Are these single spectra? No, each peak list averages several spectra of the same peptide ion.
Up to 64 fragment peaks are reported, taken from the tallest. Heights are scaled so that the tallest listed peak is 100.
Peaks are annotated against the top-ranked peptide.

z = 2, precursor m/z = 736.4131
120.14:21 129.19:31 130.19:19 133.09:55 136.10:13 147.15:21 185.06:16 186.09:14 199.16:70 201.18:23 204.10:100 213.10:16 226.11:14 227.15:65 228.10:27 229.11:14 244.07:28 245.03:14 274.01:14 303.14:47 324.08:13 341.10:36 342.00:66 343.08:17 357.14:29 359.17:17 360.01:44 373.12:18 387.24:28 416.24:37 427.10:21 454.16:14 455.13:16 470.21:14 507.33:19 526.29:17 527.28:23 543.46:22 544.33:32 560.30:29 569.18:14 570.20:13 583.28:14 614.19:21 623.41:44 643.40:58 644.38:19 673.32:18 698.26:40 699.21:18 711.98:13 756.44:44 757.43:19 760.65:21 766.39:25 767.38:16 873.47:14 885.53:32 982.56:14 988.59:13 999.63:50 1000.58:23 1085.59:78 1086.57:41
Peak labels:
| m/z | ion |
|---|---|
| 147.15 | y1 +K |
| 204.10 | y2 +G |
| 416.24 | y4 +VI |
| 560.30 | y6 +GS |
| 673.32 | y7 +I |
| 873.47 | y9 +SL |
| 988.59 | y10 +D |
| 1085.59 | y11 +P |
| 543.46 | y11(2+) |
| 623.41 | y12(2+) +C[+57.0215] |
| 227.15 | b2 +IL |
| 387.24 | b3 +C[+57.0215] |
| 199.16 | a2 |
| 359.17 | a3 |
| 1086.57 | y11 isotope |
Candidates:
* ILC[+57.0215]PDSLIGSVIGK - 98%
Molecular formula: C65H114N16O20S | Calculated mass: 1470.8116 Da | Intensity explained: 33% | Backbone bonds with an ion: 9 of 13 | Order taken from the database: S6-L7, G9-S10, V11-I12

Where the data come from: In terms of species, the sample is from Zea mays. MS/MS fragmentation: HCD. Low-resolution MS/MS; allow 0.5 m/z on fragment masses.